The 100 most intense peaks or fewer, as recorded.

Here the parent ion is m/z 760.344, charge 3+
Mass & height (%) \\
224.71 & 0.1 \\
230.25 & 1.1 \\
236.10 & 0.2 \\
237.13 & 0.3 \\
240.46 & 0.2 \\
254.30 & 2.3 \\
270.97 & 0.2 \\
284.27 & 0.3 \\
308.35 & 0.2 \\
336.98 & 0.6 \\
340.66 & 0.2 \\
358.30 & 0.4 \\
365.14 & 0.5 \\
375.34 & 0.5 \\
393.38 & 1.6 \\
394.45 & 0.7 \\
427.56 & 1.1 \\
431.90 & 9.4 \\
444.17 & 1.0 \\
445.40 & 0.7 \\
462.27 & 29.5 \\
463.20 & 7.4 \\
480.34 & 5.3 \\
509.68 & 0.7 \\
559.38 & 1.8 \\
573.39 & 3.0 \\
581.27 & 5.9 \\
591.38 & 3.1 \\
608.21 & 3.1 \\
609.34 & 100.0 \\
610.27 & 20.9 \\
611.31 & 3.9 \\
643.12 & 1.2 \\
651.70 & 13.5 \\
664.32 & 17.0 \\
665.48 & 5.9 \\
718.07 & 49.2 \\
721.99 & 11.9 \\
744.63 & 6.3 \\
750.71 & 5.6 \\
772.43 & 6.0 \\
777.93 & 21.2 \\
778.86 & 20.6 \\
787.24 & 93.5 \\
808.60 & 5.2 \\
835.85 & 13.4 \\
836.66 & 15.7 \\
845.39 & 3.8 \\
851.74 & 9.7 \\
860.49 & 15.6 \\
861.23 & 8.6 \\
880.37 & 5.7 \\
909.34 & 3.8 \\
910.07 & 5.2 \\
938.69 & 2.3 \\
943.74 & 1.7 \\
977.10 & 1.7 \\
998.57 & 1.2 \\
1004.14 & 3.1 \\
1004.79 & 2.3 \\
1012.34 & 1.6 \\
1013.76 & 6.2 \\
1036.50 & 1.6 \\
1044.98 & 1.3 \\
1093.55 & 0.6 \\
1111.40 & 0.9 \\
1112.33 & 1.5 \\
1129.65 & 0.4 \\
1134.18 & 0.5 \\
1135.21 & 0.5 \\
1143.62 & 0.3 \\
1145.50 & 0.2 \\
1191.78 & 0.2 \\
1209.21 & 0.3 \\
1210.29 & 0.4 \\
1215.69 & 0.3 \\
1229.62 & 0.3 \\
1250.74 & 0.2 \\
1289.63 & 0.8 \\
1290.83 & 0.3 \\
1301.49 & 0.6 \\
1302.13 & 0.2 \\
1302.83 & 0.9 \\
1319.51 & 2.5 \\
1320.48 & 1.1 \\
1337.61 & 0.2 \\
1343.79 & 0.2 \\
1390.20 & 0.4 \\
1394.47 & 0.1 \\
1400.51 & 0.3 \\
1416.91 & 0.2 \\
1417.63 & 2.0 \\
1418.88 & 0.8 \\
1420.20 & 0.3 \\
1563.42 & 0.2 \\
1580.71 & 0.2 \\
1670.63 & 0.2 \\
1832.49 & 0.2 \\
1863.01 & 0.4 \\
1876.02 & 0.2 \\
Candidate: (tmt)-YSEPRPWS(ph)STDSDSSLR
Conf.: weak
Also possible: (tmt)-YSEPRPWSS(ph)TDSDSSLR, weak
Organism: Homo sapiens
Observed mass: 2278.010 Da
Peak annotations, assuming the first:
  431.90 b5^2 or y8-H2O^2
  462.27 y4
  463.20 y4 isotope
  573.39 b7^2
  581.27 a3
  591.38 b3-H2O
  608.21 b8-H3PO4^2
  609.34 b3
  610.27 b3 isotope
  651.70 b9-H3PO4^2 or y11-H2O^2
  664.32 y6
  665.48 y6 isotope
  750.71 b10^2
  787.24 y13^2
  808.60 b11^2
  835.85 y14^2
  845.39 b5-NH3
  851.74 b12^2 or y15-H3PO4^2
  860.49 b13-H3PO4^2
  880.37 y8
  909.34 b13^2
  1004.14 b16-H3PO4^2
  1036.50 y10-H3PO4
  1319.51 y12-H3PO4

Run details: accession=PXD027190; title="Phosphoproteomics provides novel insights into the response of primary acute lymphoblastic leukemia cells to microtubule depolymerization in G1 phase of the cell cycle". The sample was prepared from Homo sapiens. Conditions of this sample: strain: ALL-5 primary acute lymphoblastic leukemia cells; material: cells (G1 phase, elutriated); health: acute lymphoblastic leukemia; medium: Iscove's Modified Dulbecco's Medium with supplements; extract: phosphopeptide enriched (TiO2 and Fe-NTA). Digested with trypsin. Instrument = Orbitrap Fusion Lumos. The fragment scans are low resolution (about ±0.5 m/z).